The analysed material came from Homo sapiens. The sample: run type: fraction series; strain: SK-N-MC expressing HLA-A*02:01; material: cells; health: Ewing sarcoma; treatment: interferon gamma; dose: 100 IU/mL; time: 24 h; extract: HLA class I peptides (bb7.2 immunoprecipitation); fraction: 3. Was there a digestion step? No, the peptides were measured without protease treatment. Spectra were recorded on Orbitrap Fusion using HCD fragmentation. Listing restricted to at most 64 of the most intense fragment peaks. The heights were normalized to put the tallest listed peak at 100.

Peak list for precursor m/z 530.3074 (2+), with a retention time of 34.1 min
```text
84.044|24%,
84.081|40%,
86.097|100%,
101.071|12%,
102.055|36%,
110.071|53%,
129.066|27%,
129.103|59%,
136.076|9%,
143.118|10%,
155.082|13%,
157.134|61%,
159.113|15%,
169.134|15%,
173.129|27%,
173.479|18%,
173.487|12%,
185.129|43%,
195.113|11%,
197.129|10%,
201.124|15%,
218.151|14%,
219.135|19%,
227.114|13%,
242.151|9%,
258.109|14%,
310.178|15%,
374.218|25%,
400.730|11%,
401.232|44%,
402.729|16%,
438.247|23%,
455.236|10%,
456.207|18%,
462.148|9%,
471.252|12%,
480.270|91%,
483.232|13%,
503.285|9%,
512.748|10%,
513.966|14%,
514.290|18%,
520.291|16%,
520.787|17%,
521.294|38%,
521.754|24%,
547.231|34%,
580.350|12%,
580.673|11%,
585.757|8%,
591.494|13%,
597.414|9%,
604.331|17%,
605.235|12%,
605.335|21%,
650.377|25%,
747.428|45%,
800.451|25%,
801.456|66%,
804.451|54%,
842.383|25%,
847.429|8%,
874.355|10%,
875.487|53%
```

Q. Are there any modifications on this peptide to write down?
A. No modification to report.

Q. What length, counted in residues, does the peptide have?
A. Length: 11 residues.

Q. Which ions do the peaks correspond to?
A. 86.097 L/I immonium | 480.270 y4+ | 157.134 a2+ | 804.451 y8+ | 875.487 y9+ | 110.071 H immonium | 747.428 y7+ | 185.129 b2+ | 129.066 internal AG | 650.377 y6+ | 374.218 y7++ | 438.247 y9++ | 402.729 y8++ | 155.082 internal GP | 227.114 y2+ | 101.071 internal AG-CO | 580.350 b7+ | 242.151 internal LAG

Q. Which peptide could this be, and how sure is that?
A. ALAGPGIPRHA
Estimated confidence: secure, 99%

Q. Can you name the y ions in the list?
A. y2, y4, y6, y7, y8 and y9.

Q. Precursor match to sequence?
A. Calculation gives m/z 530.3065, hence an error of +1.6 ppm.

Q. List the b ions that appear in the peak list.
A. b2 and b7.

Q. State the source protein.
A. Transducin-like enhancer protein 3 (TLE3, Q04726), residues 467 to 477.